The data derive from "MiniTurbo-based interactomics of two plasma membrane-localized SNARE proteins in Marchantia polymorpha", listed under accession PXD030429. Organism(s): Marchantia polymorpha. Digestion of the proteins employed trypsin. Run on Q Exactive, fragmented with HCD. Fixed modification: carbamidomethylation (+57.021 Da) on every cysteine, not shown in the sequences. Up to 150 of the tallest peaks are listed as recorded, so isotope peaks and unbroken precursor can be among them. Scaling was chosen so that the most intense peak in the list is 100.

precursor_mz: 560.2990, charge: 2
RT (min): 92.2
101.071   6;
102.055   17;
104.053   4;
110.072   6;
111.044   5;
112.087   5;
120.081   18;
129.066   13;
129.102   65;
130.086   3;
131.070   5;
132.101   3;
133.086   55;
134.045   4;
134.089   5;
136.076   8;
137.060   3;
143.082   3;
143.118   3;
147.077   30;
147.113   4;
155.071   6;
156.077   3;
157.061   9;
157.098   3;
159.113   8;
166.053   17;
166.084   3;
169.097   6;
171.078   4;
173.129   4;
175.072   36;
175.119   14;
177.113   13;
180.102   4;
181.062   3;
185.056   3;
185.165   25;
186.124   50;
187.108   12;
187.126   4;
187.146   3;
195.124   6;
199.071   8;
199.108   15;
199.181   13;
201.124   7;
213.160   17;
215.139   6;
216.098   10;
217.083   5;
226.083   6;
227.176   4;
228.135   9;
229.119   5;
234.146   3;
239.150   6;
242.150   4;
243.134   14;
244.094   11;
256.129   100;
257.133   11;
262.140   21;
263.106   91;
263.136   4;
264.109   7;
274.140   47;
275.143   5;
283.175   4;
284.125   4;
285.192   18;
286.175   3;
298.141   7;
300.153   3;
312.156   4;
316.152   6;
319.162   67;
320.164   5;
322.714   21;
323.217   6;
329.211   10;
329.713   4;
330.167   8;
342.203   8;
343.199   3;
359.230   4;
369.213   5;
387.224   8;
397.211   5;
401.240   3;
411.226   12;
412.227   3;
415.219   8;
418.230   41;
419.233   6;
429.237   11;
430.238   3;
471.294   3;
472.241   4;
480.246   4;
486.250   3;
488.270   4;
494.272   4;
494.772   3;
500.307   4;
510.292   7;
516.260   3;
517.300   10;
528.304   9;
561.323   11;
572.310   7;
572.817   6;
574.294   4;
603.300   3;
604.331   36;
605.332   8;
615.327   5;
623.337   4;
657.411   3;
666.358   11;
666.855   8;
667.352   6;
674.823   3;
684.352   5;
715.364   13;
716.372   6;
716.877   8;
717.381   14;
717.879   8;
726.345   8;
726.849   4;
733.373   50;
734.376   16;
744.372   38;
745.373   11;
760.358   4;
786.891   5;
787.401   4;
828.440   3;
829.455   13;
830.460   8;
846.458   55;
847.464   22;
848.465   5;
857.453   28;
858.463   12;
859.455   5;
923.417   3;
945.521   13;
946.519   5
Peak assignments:
m/z 134.045: y1
m/z 262.140: y2
m/z 319.162: y3
m/z 418.230: y4
m/z 517.300: y5
m/z 604.331: y6
m/z 733.373: y7
m/z 846.458: y8
m/z 945.521: y9
m/z 175.072: b2
m/z 274.140: b3
m/z 387.224: b4
m/z 603.300: b6
m/z 715.364: y7-H2O
m/z 828.440: y8-H2O
m/z 415.219: y8-NH3(2+)
m/z 157.061: b2-H2O
m/z 256.129: b3-H2O
m/z 369.213: b4-H2O
m/z 684.352: b7-H2O
m/z 147.077: a2
m/z 359.230: a4
m/z 285.192: int. VGK
m/z 286.175: int. SVV
m/z 298.141: int. ESV-H2O
m/z 312.156: int. LES-H2O
m/z 316.152: int. ESV
m/z 330.167: int. LES
m/z 342.203: int. VLE
m/z 343.199: int. SVVG
m/z 429.237: int. SVLE
m/z 102.055: immonium E
m/z 257.133: b3-H2O 13C
m/z 275.143: b3 13C
m/z 320.164: y3 13C
m/z 419.233: y4 13C
m/z 430.238: int. SVLE 13C
m/z 605.332: y6 13C
m/z 716.372: y7-H2O 13C
m/z 734.376: y7 13C
m/z 847.464: y8 13C
m/z 848.465: y8 13C2
m/z 946.519: y9 13C
Candidate peptides:
1) SSVLESVVGKD	99%
Molecular formula: C47H82N12O19
Error: +1.4 ppm
Backbone bonds with an ion: 9 of 10
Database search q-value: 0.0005
Measured neutral mass: 1118.583 Da
Peptide ends: one end was not made by the enzyme
Order not shown by the fragments: none